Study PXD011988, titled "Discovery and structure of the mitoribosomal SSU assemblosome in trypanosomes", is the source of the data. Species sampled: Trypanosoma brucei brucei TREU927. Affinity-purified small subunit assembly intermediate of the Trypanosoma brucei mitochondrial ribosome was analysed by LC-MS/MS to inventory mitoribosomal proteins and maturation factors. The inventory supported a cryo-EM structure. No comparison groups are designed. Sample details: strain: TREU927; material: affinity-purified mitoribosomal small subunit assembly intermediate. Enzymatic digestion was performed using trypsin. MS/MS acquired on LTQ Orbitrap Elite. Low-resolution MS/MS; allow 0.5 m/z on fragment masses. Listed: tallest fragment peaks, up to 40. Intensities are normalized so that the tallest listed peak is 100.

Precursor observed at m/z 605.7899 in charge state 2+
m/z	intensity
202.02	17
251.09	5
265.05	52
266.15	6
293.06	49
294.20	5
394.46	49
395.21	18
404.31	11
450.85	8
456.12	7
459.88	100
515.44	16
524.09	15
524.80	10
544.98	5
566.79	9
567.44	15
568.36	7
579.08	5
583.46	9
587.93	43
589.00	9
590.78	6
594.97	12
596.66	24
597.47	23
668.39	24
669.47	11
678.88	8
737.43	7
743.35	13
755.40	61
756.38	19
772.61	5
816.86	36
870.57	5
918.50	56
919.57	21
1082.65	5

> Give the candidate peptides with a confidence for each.
YEYSTYTRK
Reliability: high
Lower-ranked matches: none

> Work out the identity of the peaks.
a2 (265.05), b2 (293.06), y3 (404.31), y7-18^2 (450.85), b3 (456.12), y7^2 (459.88), y8-18^2 (515.44), y4 (567.44), y4 iso1 (568.36), parent-18^2 (596.66), y5 (668.39), y5 iso1 (669.47), y6-18 (737.43), y6 (755.40), y6 iso1 (756.38), y7 (918.50), y7 iso1 (919.57)

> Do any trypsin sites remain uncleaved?
1, located after R8.